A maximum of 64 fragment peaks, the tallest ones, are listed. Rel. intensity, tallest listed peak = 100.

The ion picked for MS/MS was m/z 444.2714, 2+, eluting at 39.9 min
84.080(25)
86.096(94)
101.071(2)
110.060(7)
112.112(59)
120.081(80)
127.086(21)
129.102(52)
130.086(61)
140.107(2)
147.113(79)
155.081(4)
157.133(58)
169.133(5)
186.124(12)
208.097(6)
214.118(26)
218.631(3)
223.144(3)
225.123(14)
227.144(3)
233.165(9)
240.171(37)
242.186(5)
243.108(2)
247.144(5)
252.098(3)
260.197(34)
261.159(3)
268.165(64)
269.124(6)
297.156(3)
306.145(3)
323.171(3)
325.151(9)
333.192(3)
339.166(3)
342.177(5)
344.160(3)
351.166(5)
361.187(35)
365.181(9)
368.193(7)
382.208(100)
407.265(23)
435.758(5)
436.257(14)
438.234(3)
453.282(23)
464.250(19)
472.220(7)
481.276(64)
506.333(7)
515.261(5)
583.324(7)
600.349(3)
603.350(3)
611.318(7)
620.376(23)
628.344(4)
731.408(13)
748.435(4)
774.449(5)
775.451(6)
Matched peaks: y1+ 147.113, y2+ 260.197, y3+ 407.265, y4+ 506.333, y5+ 620.376, y6+ 748.435, b1+ 140.107, b2+ 268.165, b3+ 382.208, b4+ 481.276, b5+ 628.344, y1-H2O+ 129.102, y1-NH3+ 130.086, y2-H2O+ 242.186, y5-NH3+ 603.350, y6-NH3+ 731.408, b3-NH3+ 365.181, b4-NH3+ 464.250, b5-NH3+ 611.318, a1+ 112.112, a2+ 240.171, a4+ 453.282, a5+ 600.349, prec-NH3++ 435.758, int NV-CO 186.124, int NV 214.118, int FI-CO 233.165, int QN 243.108, int VF 247.144, int FI 261.159, int QNV 342.177, int NVF 361.187, imm K-NH3 84.080, imm L/I 86.096, imm Q 101.071, imm F 120.081
Matches: {"(+26.02)-IQNVFIK": "probable"}
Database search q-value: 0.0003
Precursor neutral mass: 886.528 Da

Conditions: The sample originates from Prevotella intermedia ATCC 25611 = DSM 20706. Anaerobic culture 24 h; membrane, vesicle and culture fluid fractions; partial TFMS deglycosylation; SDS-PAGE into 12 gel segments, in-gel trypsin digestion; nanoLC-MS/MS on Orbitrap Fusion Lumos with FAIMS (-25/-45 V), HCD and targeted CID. Conditions of this sample: strain: ATCC 25611; medium: brain-heart infusion and tryptic soy broth with hemin, vitamin K and cysteine; time: 24 h growth. Digested with trypsin. Measurements were performed with Orbitrap Fusion Lumos as the instrument.